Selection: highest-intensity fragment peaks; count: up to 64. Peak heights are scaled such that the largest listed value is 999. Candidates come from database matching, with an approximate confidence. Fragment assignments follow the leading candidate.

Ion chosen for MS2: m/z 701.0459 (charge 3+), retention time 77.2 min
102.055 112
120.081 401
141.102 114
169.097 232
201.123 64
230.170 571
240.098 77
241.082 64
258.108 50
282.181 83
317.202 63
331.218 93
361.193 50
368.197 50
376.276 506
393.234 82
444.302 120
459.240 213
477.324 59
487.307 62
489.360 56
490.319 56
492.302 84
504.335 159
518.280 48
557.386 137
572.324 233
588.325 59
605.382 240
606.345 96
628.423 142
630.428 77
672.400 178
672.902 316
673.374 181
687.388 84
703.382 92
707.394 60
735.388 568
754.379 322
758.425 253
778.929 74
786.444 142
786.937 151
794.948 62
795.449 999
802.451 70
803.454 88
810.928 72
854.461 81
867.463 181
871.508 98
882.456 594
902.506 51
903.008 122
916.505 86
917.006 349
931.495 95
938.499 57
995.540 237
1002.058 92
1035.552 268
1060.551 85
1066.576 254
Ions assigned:
- y_1 +K[TMT6plex], 376.276
- y_2 +Q, 504.335
- y_3 +T, 605.382
- y_4 +C[Methylthio], 754.379
- y_5 +L, 867.463
- y_6 +A, 938.499
- y_7 +P, 1035.552
- y_7²⁺, 518.280
- b_1 +[TMT6plex]-Y, 393.234
- b_2 +V, 492.302
- b_3 +N, 606.345
- b_4 +E, 735.388
- b_5 +F, 882.456
- b_6 +L, 995.540
- b_7 +A, 1066.576
- y_2-NH3, 487.307
- a_4, 707.394
- a_5, 854.461
- int(LAP), 282.181
- Imm-E, 102.055
- Imm-F, 120.081
- intact tag, 230.170
Possible peptides:
* [TMT6plex]-YVNEFLAPALC[Methylthio]TQK[TMT6plex]	0.99
Precursor error: +0.2 ppm; Cleavages seen: 13 of 13; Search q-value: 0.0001; From protein: phosphopyruvate hydratase (Eno1, B0QZL1); Organism: Mus musculus; Neutral mass: 2100.116 Da; Order not fixed by the main ion series: none

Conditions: The sample analysed here came from Mus musculus. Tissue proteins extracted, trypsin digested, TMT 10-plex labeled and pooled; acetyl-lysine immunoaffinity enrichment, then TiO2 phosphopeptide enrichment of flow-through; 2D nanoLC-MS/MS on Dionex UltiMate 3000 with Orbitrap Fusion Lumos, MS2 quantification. Experimental condition: strain: C57BL/6J; material: quadriceps muscle; extract: TiO2 phosphopeptide enrichment (acetyl-lysine flow-through); sex: male; mixed groups: young, aged, aged + Corylin, pooled reference. Digested with trypsin. MS used: Orbitrap Fusion Lumos.